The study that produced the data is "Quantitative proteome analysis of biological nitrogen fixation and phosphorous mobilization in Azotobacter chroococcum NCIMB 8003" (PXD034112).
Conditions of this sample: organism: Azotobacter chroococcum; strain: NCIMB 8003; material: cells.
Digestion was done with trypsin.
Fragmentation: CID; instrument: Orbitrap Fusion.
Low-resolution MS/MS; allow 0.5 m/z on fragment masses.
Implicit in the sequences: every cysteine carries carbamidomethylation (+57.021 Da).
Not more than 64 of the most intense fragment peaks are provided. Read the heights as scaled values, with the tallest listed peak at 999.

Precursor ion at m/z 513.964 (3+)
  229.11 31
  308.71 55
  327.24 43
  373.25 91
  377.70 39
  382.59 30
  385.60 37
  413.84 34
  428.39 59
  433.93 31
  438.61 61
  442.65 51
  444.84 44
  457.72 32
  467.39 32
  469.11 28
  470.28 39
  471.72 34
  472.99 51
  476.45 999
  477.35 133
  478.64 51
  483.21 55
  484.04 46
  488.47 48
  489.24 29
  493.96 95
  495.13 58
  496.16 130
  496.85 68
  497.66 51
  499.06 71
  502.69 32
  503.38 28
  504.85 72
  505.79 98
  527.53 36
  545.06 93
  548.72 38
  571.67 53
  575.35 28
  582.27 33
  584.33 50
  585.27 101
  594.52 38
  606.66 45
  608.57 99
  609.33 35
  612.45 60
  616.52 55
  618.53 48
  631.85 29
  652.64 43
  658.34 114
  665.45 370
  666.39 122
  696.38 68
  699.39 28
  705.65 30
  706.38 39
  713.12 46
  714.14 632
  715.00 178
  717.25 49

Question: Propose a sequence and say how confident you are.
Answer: LPNWANLDKDLLK
Confidence: 0.99
Could also be: none

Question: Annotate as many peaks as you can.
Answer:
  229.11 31 unassigned
  308.71 55 unassigned
  327.24 43 unassigned
  373.25 91 y3
  377.70 39 unassigned
  382.59 30 unassigned
  385.60 37 unassigned
  413.84 34 unassigned
  428.39 59 unassigned
  433.93 31 unassigned
  438.61 61 unassigned
  442.65 51 unassigned
  444.84 44 unassigned
  457.72 32 unassigned
  467.39 32 unassigned
  469.11 28 unassigned
  470.28 39 unassigned
  471.72 34 unassigned
  472.99 51 unassigned
  476.45 999 y12+++
  477.35 133 unassigned
  478.64 51 unassigned
  483.21 55 unassigned
  484.04 46 unassigned
  488.47 48 unassigned
  489.24 29 unassigned
  493.96 95 unassigned
  495.13 58 unassigned
  496.16 130 unassigned
  496.85 68 unassigned
  497.66 51 unassigned
  499.06 71 unassigned
  502.69 32 unassigned
  503.38 28 unassigned
  504.85 72 unassigned
  505.79 98 unassigned
  527.53 36 unassigned
  545.06 93 unassigned
  548.72 38 unassigned
  571.67 53 unassigned
  575.35 28 unassigned
  582.27 33 b5
  584.33 50 unassigned
  585.27 101 unassigned
  594.52 38 unassigned
  606.66 45 unassigned
  608.57 99 y10++
  609.33 35 unassigned
  612.45 60 unassigned
  616.52 55 y5
  618.53 48 unassigned
  631.85 29 unassigned
  652.64 43 unassigned
  658.34 114 unassigned
  665.45 370 y11++
  666.39 122 unassigned
  696.38 68 b6
  699.39 28 unassigned
  705.65 30 unassigned
  706.38 39 unassigned
  713.12 46 unassigned
  714.14 632 y12++
  715.00 178 unassigned
  717.25 49 unassigned

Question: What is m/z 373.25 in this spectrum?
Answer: mz=373.25; ion=y3; description=the last 3 residues (LLK), charge 1+

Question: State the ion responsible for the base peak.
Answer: Identity of m/z 476.45: y12+++ - the last 12 residues (PNWANLDKDLLK), charge 3+.